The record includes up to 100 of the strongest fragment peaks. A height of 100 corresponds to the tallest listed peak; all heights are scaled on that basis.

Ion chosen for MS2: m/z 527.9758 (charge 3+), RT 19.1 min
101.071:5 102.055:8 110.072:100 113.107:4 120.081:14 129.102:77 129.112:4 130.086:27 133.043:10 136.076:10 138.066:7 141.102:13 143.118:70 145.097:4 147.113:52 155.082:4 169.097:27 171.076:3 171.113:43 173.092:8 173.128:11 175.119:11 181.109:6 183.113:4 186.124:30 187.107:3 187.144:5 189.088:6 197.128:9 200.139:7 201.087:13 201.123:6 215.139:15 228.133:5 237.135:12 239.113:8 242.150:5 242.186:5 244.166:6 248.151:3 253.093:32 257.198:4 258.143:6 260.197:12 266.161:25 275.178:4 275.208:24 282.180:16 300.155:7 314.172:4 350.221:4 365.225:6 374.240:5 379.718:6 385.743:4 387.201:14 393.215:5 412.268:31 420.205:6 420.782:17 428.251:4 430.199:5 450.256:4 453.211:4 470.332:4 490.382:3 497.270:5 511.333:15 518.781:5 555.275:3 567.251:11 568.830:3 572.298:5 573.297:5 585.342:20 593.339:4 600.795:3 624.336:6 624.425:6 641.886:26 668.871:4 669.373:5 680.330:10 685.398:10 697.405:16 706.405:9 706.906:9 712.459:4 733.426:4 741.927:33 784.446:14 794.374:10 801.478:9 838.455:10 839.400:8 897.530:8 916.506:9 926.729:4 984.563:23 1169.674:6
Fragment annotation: y1 at 147.11 | y2 at 275.21 | y3 at 412.27 | y4 at 511.33 | y5 at 624.43 | y6 at 784.45 | y7 at 897.53 | y8 at 984.56 | y9 at 1169.67 | y9 2+ at 585.34 | y10 2+ at 641.89 | y11 2+ at 706.41 | y12 2+ at 741.93 | b2 at 171.11 | b3 at 300.16 | b6 at 685.40 | y1-H2O at 129.10 | y1-NH3 at 130.09 | y2-H2O at 257.20 | y11-H2O 2+ at 697.41 | y12-NH3 2+ at 733.43 | a2 at 143.12 | AE-CO internal at 173.09 | SL-CO internal at 173.13 | SL-H2O internal at 183.11 | AE internal at 201.09 | SL internal at 201.12 | VH internal at 237.14 | HK internal at 266.16 | AEL internal at 314.17 | IVH internal at 350.22 | ELK[Carbamidomethyl] internal at 428.25 | immonium E at 102.06 | immonium H at 110.07 | immonium C(cam) at 133.04 | y11 2+ iso1 at 706.91
Putative peptide: VAELK[Carbamidomethyl]SLC[Carbamidomethyl]IVHKK
Confidence: strong
Could also be: nothing close
Modifications: carbamidomethylation on K5 and carbamidomethylation on C8; Formula: C70H124N20O19S; Error: -1.0 ppm; Share of listed intensity explained: 60%; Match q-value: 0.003; Protein match: Albumin 2 (alb2, Q03156); Protein's organism: Salmo salar

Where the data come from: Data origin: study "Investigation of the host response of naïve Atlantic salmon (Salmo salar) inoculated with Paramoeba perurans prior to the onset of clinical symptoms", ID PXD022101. This sample is of Salmo salar origin. Conditions of this sample: material: blood serum. The protein sample was treated with trypsin for digestion. Mass spectrometer: Q Exactive. Fragmentation method: HCD.